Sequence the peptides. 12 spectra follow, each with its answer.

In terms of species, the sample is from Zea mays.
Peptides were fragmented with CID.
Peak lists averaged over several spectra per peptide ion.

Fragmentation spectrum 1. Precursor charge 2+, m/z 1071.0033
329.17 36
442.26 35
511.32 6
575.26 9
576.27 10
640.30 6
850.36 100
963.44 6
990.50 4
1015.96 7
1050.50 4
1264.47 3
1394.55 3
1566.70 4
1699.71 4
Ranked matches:
  SQLLPPLQSDDDQEPSSRE [0.90]
Source protein: Small ribosomal subunit protein uS17c (RPS17, Q9TJN6)
Annotation: 329.17 = b3, 442.26 = b4, 575.26 = y5, 850.36 = y15²⁺, 963.44 = y17²⁺, 1264.47 = y11, 1566.70 = b14, 1699.71 = y15

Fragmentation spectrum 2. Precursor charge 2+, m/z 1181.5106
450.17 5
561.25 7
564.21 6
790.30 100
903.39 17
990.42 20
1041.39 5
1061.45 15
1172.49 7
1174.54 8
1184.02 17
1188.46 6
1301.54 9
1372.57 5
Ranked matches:
  TGATTESYDDFLASLPENDC[Carbamidomethyl]R [0.90]
Annotation: 450.17 = y3, 561.25 = b6, 564.21 = y4, 790.30 = y6, 903.39 = y7, 990.42 = y8, 1041.39 = b10, 1061.45 = y9, 1172.49 = prec-H2O²⁺, 1174.54 = y10, 1188.46 = b11, 1301.54 = b12, 1372.57 = b13

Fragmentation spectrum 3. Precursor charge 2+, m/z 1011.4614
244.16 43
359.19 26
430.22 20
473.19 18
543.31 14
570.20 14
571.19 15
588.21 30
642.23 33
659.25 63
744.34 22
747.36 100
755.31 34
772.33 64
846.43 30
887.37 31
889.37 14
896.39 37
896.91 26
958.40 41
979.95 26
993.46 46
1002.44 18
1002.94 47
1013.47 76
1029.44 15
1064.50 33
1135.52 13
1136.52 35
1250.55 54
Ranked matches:
  TENQDAIDAAM[Oxidation]VGM[Oxidation]LADPK [0.99]
Annotation: 244.16 = y2, 359.19 = y3, 430.22 = y4, 473.19 = b4, 543.31 = y5, 570.20 = b5-H2O, 571.19 = b5-NH3, 588.21 = b5, 642.23 = b6-NH3, 659.25 = b6, 744.34 = a7, 747.36 = y7, 755.31 = b7-NH3, 772.33 = b7, 846.43 = y8, 887.37 = b8, 896.39 = y17²⁺, 896.91 = y17²⁺ iso1, 958.40 = b9, 993.46 = y9, 1002.44 = prec-H2O²⁺, 1002.94 = prec-NH3²⁺, 1029.44 = b10, 1064.50 = y10, 1135.52 = y11, 1250.55 = y12

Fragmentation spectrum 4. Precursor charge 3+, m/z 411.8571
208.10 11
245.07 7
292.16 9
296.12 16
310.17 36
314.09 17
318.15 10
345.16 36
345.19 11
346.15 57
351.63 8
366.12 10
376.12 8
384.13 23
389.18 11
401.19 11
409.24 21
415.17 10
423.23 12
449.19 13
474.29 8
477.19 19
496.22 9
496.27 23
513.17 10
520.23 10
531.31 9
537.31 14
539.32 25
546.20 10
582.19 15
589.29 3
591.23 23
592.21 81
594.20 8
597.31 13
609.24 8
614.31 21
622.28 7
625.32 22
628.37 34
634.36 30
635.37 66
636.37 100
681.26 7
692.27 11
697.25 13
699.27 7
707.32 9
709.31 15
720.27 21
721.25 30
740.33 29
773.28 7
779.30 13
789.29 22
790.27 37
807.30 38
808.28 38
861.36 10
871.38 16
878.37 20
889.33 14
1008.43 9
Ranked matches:
  QPHMDESVYK [0.99]
Annotation: 208.10 = b2-H2O, 245.07 = int DE, 292.16 = y2-H2O, 296.12 = b5-H2O²⁺, 310.17 = y2, 345.16 = b3-H2O, 346.15 = b3-NH3, 376.12 = int MDE, 384.13 = int HMD, 409.24 = y3, 477.19 = b4-NH3, 496.27 = y4, 513.17 = int HMDE, 591.23 = b5-H2O, 592.21 = b5-NH3, 609.24 = b5, 625.32 = y5, 697.25 = int PHMDES, 720.27 = b6-H2O, 721.25 = b6-NH3, 740.33 = y6, 807.30 = b7-H2O, 808.28 = b7-NH3, 871.38 = y7, 1008.43 = y8

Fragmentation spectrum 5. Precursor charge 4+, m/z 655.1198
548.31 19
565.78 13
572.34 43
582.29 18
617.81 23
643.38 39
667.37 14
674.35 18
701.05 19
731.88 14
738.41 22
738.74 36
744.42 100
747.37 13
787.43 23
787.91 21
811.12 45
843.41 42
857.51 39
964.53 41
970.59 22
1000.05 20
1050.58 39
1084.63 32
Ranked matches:
  SVAFLTAPERPNHINLITAGLLNR [0.99]
Annotation: 572.34 = y5, 643.38 = y6, 738.41 = y20³⁺, 738.74 = y20³⁺ iso1, 744.42 = y7, 787.43 = b8, 811.12 = y22³⁺, 857.51 = y8, 964.53 = y17²⁺, 970.59 = y9, 1000.05 = y18²⁺, 1050.58 = y19²⁺, 1084.63 = y10

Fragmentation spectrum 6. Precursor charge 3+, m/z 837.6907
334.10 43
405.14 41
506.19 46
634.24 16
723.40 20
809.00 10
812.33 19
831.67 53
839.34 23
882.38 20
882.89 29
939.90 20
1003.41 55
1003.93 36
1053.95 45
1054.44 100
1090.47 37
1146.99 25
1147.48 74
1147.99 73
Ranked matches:
  SMDATQNGQTHDEEEDFGTGTIK [0.90]
Annotation: 334.10 = b3, 405.14 = b4, 506.19 = b5, 634.24 = b6, 723.40 = y7, 831.67 = prec-H2O³⁺, 882.38 = y16²⁺, 882.89 = y16²⁺ iso1, 1003.41 = y18²⁺, 1003.93 = y18²⁺ iso1, 1053.95 = y19²⁺, 1054.44 = y19²⁺ iso1, 1146.99 = y21²⁺

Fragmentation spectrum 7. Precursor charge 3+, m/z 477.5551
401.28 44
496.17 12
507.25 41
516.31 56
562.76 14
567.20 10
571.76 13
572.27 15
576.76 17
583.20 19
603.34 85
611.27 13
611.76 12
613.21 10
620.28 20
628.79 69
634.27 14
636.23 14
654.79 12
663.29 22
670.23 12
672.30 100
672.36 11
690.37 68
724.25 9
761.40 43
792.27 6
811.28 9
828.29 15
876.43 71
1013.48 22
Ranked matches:
  SSNEHDASSDLLR [0.99]
Annotation: 401.28 = y3, 496.17 = int NEHD, 507.25 = y9²⁺, 516.31 = y4, 562.76 = y10-H2O²⁺, 571.76 = y10²⁺, 572.27 = y10²⁺ iso1, 603.34 = y5, 620.28 = y11-NH3²⁺, 663.29 = y12-H2O²⁺, 670.23 = b6, 672.30 = y12²⁺, 672.36 = y6-H2O, 690.37 = y6, 761.40 = y7, 828.29 = b8, 876.43 = y8, 1013.48 = y9

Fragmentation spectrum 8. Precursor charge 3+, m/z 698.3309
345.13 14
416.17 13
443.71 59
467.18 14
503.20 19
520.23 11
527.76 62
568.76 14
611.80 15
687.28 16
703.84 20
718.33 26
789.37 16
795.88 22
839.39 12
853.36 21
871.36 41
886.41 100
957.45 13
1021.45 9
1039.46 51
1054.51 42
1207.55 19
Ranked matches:
  TDGAASPSPSPAPAPAGDGSTPGK [0.90]
Source protein: HMG-Y-related protein A (HMGIY2, Q9FYS5)
Annotation: 345.13 = b4, 416.17 = b5, 443.71 = y10²⁺, 503.20 = b6, 527.76 = y12²⁺, 611.80 = y14²⁺, 687.28 = b8, 703.84 = y16²⁺, 718.33 = y8, 789.37 = y9, 795.88 = y18²⁺, 839.39 = y19²⁺, 853.36 = b10-H2O, 871.36 = b10, 886.41 = y10, 957.45 = y11, 1021.45 = b12-H2O, 1039.46 = b12, 1054.51 = y12, 1207.55 = b14

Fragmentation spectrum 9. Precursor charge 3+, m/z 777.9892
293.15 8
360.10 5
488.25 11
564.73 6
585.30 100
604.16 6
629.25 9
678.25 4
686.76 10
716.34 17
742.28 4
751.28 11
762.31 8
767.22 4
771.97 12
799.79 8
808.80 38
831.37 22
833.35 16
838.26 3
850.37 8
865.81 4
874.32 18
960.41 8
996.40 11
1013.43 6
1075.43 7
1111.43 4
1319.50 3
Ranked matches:
  QQQHQEAYDEDEDMPGGAQR [0.90]
Annotation: 293.15 = y6²⁺, 360.10 = int DED, 488.25 = y5, 564.73 = b9²⁺, 585.30 = y6, 629.25 = b10²⁺, 678.25 = b11-NH3²⁺, 686.76 = b11²⁺, 716.34 = y7, 742.28 = b12-H2O²⁺, 751.28 = b12²⁺, 762.31 = b6-NH3, 771.97 = prec-H2O³⁺, 799.79 = b13-H2O²⁺, 808.80 = b13²⁺, 831.37 = y8, 833.35 = b7-NH3, 850.37 = b7, 865.81 = b14-NH3²⁺, 874.32 = b14²⁺, 960.41 = y9, 996.40 = b8-NH3, 1013.43 = b8, 1075.43 = y10, 1111.43 = b9-NH3, 1319.50 = y12

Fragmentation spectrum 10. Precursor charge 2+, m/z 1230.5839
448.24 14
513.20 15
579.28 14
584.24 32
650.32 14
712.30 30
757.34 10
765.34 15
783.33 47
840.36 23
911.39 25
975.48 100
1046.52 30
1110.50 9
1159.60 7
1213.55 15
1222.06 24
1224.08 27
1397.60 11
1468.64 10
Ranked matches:
  QIC[Carbamidomethyl]QAQAGASDGNLAPLDAMSSVR [0.90]
Annotation: 448.24 = y4, 513.20 = b4-NH3, 579.28 = y5, 584.24 = b5-NH3, 650.32 = y6, 712.30 = b6-NH3, 765.34 = y7, 783.33 = b7-NH3, 840.36 = b8-NH3, 911.39 = b9-NH3, 975.48 = y9, 1046.52 = y10, 1159.60 = y11, 1222.06 = prec-NH3²⁺, 1397.60 = b14-NH3, 1468.64 = b15-NH3

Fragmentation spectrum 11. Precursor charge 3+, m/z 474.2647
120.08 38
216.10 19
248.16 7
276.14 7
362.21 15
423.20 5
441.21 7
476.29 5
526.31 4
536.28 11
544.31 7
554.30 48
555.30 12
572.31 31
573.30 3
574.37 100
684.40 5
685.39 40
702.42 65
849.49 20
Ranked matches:
  SQVGSIFQVLNTK [0.99]
Annotation: 120.08 = imm. F, 216.10 = b2, 248.16 = y2, 276.14 = int FQ, 362.21 = y3, 441.21 = b5-H2O, 544.31 = a6, 554.30 = b6-H2O, 555.30 = b6-NH3, 572.31 = b6, 574.37 = y5, 684.40 = y6-H2O, 685.39 = y6-NH3, 702.42 = y6, 849.49 = y7

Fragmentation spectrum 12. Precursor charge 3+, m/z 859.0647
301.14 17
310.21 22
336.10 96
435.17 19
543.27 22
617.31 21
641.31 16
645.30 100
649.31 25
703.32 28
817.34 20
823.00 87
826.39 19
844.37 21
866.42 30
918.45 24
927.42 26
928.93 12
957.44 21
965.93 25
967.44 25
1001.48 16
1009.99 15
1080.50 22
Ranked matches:
  TAQELWDGEITAGQSNQTPLVSDD [0.90]
Annotation: 301.14 = b3, 310.21 = int PLV, 336.10 = y3, 435.17 = y4, 543.27 = b5, 645.30 = y6, 844.37 = b7